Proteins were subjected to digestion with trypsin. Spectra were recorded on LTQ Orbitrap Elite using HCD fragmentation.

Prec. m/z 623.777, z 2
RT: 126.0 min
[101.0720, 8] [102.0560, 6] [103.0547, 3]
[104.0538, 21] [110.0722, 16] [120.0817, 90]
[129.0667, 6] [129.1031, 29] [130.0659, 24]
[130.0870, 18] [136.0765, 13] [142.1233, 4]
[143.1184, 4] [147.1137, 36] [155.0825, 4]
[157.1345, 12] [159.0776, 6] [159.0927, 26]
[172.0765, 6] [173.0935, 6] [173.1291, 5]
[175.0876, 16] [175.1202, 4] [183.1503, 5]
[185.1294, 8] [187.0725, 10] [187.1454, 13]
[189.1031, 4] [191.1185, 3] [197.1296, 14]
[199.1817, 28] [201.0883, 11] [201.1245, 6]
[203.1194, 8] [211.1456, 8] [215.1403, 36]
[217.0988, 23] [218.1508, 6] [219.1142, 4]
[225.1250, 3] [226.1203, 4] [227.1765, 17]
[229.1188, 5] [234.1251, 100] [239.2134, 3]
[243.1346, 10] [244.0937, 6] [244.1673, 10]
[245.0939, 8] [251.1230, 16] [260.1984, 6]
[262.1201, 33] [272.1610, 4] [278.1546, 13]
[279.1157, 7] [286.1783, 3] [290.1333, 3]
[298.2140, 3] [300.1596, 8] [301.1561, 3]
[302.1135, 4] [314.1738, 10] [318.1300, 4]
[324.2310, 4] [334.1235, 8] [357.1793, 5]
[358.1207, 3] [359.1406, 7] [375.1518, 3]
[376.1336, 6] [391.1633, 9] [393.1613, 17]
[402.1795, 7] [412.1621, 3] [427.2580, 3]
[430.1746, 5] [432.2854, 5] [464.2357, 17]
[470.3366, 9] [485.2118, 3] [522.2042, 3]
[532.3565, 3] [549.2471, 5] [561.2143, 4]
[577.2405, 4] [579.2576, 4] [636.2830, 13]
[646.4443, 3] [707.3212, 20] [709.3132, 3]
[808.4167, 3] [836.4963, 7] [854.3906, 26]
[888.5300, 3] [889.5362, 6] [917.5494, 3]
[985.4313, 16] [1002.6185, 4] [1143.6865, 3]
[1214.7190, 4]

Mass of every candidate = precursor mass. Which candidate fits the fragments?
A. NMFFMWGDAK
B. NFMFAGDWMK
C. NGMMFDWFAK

B
For the b and y ions, the match counts are 5 for A, 10 for B and 2 for C.

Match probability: 99%
Annotation: 101.07 AG-CO internal, 104.05 imm M, 120.08 imm F, 129.07 AG internal, 129.10 y1-H2O, 130.09 y1-NH3, 147.11 y1, 159.09 imm W, 191.12 FA-CO internal, 219.11 FA internal, 234.13 a2, 244.09 AGD internal, 245.09 b2-NH3, 251.12 FM-CO internal, 262.12 b2, 278.15 y2, 279.12 FM internal, 290.13 WM-CO internal, 302.11 DW internal, 318.13 WM internal, 375.15 b3-H2O, 376.13 b3-NH3, 391.16 FAGD internal, 393.16 b3, 430.17 AGDW internal, 464.24 y3, 579.26 y4, 636.28 y5, 707.32 y6, 854.39 y7, 985.43 y8